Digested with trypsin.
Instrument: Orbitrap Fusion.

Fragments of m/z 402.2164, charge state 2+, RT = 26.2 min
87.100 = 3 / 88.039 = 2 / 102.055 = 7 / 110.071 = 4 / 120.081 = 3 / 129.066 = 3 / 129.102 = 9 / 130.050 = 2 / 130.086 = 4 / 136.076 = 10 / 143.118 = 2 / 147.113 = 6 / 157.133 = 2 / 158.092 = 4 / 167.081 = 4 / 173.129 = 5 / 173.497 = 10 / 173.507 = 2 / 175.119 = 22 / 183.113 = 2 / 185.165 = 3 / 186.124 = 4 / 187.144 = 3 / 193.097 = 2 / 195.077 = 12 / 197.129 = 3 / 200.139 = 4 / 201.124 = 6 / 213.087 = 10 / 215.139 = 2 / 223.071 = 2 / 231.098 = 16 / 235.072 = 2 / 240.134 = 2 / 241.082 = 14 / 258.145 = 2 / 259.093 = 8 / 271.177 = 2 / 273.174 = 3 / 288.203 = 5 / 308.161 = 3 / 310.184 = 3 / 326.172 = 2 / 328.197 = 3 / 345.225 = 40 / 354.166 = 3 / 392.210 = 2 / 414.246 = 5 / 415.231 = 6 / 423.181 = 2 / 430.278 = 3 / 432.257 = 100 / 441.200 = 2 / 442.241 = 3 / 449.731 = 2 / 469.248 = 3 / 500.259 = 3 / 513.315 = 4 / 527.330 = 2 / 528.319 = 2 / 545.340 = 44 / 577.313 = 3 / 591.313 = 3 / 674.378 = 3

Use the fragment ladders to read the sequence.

The precursor ion (m/z 402.2164, charge 2+) has a neutral mass of 802.418 Da.

Reading the y ions from the C-terminus, with water plus a proton (19.018) as the start:
y1 175.119: +156.101 = R
y2 288.203: +113.084 = L/I
y3 345.225: +57.022 = G
y4 432.257: +87.032 = S
y5 545.340: +113.083 = L/I
y6 674.378: +129.038 = E
MH+ exceeds the last y ion by 129.05, corresponding to E

The spectrum is assigned to EELSGLR, calculated mass 802.418 Da. The mass differences alone cannot distinguish L from I.

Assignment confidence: 0.99
Peak labels: y1 (175.119), y2 (288.203), y3 (345.225), y4 (432.257), y5 (545.340), y5 2+ (273.174), y6 (674.378), b2 (259.093), y1-NH3 (158.092), y2-NH3 (271.177), y3-NH3 (328.197), y4-H2O (414.246), y4-NH3 (415.231), y5-H2O (527.330), y5-NH3 (528.319), b2-H2O (241.082), b3-H2O (354.166), b4-H2O (441.200), a1 (102.055), a2 (231.098), int. LS-CO (173.129), int. LS-H2O (183.113), int. LS (201.124), int. LSG-H2O (240.134), int. LSG (258.145)